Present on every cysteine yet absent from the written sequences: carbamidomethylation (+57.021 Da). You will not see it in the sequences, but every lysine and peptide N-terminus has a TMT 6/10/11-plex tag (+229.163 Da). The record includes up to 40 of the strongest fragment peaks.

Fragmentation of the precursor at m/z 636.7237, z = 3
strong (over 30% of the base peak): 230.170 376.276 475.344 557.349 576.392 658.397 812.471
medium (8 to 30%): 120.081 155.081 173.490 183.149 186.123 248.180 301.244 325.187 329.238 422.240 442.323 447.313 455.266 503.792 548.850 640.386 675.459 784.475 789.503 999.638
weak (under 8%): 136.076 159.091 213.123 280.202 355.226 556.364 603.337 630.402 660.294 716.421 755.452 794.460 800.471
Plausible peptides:
* VLDTPGPPINVTVK	99%
Modified residues: only the fixed ones
Theoretical neutral mass: 1907.1497 Da
Precursor mass error: -0.2 ppm
Intensity explained: 81%
Measured neutral mass: 1907.149 Da
Peak identities: {"155.081": "PG internal", "230.170": "cleaved tag", "301.244": "a_1", "325.187": "PIN internal", "329.238": "b_1", "376.276": "y_1", "422.240": "PPIN internal", "442.323": "b_2", "475.344": "y_2", "548.850": "y_8²⁺", "557.349": "b_3", "576.392": "y_3", "630.402": "a_4", "640.386": "b_4-H2O", "658.397": "b_4", "675.459": "y_4", "755.452": "b_5", "784.475": "a_6", "789.503": "y_5", "794.460": "b_6-H2O", "812.471": "b_6", "999.638": "y_7"}

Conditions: Source organism: Sus scrofa domesticus. The sample: strain: Large White; material: myocardial tissue. Enzyme used for proteolysis: trypsin. Tandem mass spectra were obtained on Orbitrap Fusion by means of HCD fragmentation.